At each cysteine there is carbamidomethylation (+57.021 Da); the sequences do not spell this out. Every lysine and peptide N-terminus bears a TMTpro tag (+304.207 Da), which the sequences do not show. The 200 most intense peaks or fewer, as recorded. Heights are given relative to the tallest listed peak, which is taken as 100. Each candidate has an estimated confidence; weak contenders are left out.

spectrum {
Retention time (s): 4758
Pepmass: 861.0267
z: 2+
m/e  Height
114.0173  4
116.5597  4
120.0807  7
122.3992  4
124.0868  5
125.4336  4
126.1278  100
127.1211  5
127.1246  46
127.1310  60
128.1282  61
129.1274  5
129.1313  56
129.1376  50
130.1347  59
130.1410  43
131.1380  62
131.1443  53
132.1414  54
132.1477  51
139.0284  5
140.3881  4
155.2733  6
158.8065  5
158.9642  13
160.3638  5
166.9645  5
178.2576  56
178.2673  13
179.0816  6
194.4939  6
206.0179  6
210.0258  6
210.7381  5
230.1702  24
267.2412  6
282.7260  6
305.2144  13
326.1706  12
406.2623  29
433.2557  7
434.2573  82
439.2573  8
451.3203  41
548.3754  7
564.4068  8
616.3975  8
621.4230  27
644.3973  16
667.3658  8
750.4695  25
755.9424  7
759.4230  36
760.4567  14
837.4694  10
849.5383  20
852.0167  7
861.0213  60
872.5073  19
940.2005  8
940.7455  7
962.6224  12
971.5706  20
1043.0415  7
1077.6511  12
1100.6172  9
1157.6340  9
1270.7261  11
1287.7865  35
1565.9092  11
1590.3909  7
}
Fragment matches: y1 451.3203; y2 564.4068; y3 621.4230; y4 750.4695; y5 849.5383; y6 962.6224; y7 1077.6511; y9 1287.7865; b1 434.2573; b3 644.3973; b4 759.4230; b5 872.5073; b6 971.5706; b7 1100.6172; b8 1157.6340; b9 1270.7261; a1 406.2623; a3 616.3975; p-H2O^2+ 852.0167; p^2+ 861.0213; int PID 326.1706; int PIDI 439.2573; int PIDIVE 667.3658; intact tag 305.2144; tag reporter 126.1278; tag reporter 127.1211; tag reporter 127.1246; tag reporter 127.1310; tag reporter 128.1282; tag reporter 129.1274; tag reporter 129.1313; tag reporter 129.1376; tag reporter 130.1347; tag reporter 130.1410; tag reporter 131.1380; tag reporter 131.1443; tag reporter 132.1414; tag reporter 132.1477
Suggested sequence: EPIDIVEGIK [high]
Modified residues: only the fixed ones
Formula: C66[13C]14H135N13[15N]4O23
Theoretical neutral mass: 1720.0268 Da
Mass error: +7.0 ppm
Backbone bonds with an ion: 8 of 9
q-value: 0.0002
Protein: Succinate--CoA ligase [ADP-forming] subunit beta, mitochondrial (Sucla2, Q9Z2I9)
Protein positions: 206-215
Precursor neutral mass: 1720.039 Da

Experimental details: Material from Mus musculus was analysed. Experimental condition: material: heart. The proteins had been digested by trypsin. Fragmentation: HCD; instrument: Orbitrap Fusion Lumos.